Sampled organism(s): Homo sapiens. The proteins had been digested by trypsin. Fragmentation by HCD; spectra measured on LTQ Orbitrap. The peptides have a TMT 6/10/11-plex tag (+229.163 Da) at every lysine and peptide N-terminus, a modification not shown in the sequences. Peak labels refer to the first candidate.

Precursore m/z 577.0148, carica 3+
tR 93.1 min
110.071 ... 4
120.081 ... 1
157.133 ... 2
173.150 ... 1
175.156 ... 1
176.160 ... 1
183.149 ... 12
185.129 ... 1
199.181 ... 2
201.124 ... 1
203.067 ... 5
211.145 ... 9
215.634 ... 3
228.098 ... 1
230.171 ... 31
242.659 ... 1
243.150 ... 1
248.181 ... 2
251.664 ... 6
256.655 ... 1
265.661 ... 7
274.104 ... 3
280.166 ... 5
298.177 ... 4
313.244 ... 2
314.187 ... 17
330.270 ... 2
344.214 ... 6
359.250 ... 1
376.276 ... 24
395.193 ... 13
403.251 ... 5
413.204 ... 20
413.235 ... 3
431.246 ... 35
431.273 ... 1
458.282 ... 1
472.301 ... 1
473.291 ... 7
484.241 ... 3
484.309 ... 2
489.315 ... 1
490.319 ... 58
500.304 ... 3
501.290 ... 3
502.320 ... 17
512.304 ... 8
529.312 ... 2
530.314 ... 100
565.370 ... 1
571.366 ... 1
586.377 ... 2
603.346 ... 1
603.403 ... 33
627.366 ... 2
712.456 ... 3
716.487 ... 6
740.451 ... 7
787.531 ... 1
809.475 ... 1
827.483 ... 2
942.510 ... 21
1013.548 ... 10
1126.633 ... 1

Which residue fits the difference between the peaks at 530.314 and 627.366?
gap=97.052; residue=proline (P); residue mass=97.053

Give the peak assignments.
376.276 y1 +K, 490.319 y2 +N, 603.403 y3 +L, 716.487 y4 +L, 787.531 y5 +A, 344.214 b1 +N, 431.246 b2 +S, 530.314 b3 +V, 627.366 b4 +P, 740.451 b5 +L, 827.483 b6 +S, 942.510 b7 +D, 1013.548 b8 +A, 1126.633 b9 +L, 359.250 y1-NH3, 473.291 y2-NH3, 586.377 y3-NH3, 413.235 b2-H2O, 512.304 b3-H2O, 809.475 b6-H2O, 403.251 a2, 502.320 a3, 712.456 a5, 157.133 internal-AL-CO, 183.149 internal-PL-CO, 185.129 internal-AL, 201.124 internal-LS, 203.067 internal-SD, 211.145 internal-PL, 274.104 internal-SDA, 280.166 internal-PLS-H2O, 298.177 internal-PLS, 413.204 internal-PLSD, 484.241 internal-PLSDA, 230.171 whole tag

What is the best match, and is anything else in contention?
NSVPLSDALLNK
Estimated confidence: 99%

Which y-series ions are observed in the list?
y1, y2, y3, y4 and y5.

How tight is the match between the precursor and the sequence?
From the calculated m/z, 577.0135, an error of +2.2 ppm follows.

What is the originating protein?
Dual specificity protein kinase TTK (TTK, P33981), residues 75 to 86.